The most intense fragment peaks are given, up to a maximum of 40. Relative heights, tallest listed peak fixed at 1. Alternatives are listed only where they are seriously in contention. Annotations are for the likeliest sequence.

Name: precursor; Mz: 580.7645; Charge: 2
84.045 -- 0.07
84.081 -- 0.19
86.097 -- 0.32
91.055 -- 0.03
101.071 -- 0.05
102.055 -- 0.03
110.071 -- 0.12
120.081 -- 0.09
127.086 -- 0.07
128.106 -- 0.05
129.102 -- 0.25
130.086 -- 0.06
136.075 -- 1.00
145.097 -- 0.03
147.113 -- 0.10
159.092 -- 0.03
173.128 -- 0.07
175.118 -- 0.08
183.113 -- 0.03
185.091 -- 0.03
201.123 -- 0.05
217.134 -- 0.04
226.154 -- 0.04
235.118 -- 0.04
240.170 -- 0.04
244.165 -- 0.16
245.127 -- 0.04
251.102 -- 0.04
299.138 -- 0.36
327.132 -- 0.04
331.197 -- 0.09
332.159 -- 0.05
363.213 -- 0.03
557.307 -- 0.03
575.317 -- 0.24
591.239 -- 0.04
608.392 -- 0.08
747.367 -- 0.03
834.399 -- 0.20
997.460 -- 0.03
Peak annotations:
136.075: immonium Y
299.138: a2
129.102: y1-H2O
575.317: y5
834.399: y8
84.081: immonium K-NH3
244.165: y2
147.113: y1
331.197: y3
120.081: immonium F
130.086: y1-NH3
332.159: internal PFS
251.102: internal YS
245.127: internal PF
327.132: b2
217.134: internal PF-CO
226.154: y2-H2O
997.460: y9
747.367: y7
557.307: y5-H2O
185.091: internal SP
Likeliest peptide: YYSGDPFSPK
Chance of being right: 99%
Mods: none
Formula: C55H73N11O17
Calculated mass: 1159.5186 Da
Precursor error: -3.6 ppm
Neutral mass: 1159.514 Da

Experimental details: Source species: Dreissena polymorpha. For digestion, trypsin was used. The instrument used was Q Exactive HF.